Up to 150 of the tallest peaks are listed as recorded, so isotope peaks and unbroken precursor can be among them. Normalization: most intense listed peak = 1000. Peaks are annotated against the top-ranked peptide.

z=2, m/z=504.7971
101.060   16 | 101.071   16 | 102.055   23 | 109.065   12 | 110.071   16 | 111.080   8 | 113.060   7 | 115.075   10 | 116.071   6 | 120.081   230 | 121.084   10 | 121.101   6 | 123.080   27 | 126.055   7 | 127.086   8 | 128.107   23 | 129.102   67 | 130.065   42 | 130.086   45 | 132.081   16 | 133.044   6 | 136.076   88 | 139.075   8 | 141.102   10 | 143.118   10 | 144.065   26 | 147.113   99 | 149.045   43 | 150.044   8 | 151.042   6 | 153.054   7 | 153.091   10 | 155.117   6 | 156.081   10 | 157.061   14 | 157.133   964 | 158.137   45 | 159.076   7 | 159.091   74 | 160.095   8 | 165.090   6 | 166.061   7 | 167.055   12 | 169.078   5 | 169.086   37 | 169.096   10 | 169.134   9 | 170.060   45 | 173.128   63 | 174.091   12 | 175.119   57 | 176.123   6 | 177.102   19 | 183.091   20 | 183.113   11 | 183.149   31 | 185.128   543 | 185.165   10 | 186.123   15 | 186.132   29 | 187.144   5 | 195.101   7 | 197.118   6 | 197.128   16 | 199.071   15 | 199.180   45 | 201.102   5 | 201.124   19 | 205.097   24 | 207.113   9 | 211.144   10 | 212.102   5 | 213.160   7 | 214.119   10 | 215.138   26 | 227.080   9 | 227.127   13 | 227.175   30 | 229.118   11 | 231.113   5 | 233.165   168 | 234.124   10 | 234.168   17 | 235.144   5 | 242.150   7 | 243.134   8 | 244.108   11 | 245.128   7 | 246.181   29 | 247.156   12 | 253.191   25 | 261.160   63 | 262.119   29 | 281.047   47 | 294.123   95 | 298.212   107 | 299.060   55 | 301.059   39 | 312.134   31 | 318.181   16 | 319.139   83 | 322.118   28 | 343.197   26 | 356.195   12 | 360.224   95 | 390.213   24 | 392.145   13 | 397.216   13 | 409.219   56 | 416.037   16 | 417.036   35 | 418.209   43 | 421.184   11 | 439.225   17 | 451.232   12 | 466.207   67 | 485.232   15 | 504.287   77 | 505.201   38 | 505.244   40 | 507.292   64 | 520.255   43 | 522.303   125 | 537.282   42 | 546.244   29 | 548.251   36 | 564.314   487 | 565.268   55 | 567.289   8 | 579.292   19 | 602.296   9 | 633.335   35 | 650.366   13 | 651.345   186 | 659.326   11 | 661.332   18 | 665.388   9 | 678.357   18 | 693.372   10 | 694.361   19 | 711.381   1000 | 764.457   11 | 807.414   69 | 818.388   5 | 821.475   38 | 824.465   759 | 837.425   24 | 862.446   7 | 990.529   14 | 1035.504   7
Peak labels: y1+ +K = 147.11, y2+ +V = 246.18, y3+ +N = 360.22, y4+ +F = 507.29, y5+ +G = 564.31, y6+ +F = 711.38, y6++ = 356.20, y7+ +I = 824.47, b2+ +AI = 185.13, b3+ +I = 298.21, y1-H2O+ = 129.10, y1-NH3+ = 130.09, y3-NH3+ = 343.20, y6-NH3+ = 694.36, a2+ = 157.13, FG-CO internal = 177.10, NV-CO internal = 186.12, II-CO internal = 199.18, FG internal = 205.10, NV internal = 214.12, II internal = 227.18, IF-CO internal = 233.17, FN-CO internal = 234.12, IF internal = 261.16, FN internal = 262.12, IFG internal = 318.18, GFN internal = 319.14, GFNV internal = 418.21, FGFN internal = 466.21, immonium F = 120.08, immonium F M+1 = 121.08, a2+ M+1 = 158.14, b2+ M+1 = 186.13, IF-CO internal M+1 = 234.17
Leading candidate: AIIFGFNVK (almost certain)
Elemental formula: C50H77N11O11 | Precursor error: -0.7 ppm | Explained intensity: 66% | Bonds covered: 7 of 8 | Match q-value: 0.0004 | Protein match: Translation initiation factor IF-2, chloroplastic (LOC104238149, A0A1U7XF93) | Protein positions: 848-856 | Neutral mass: 1007.580 Da | Order not shown by the fragments: A1-I2

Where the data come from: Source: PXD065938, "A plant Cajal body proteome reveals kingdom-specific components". The specimen is from Nicotiana benthamiana. The sample: material: leaf nuclear fractions and isolated Cajal bodies; extract: fluorescence-activated sorted nuclei and particles, crosslink reversed; method: label-free, Orbitrap Exploris 480, top20 HCD; pooled peak list. Proteins were subjected to digestion with trypsin. Note that fragments of known charge are reported as if singly charged.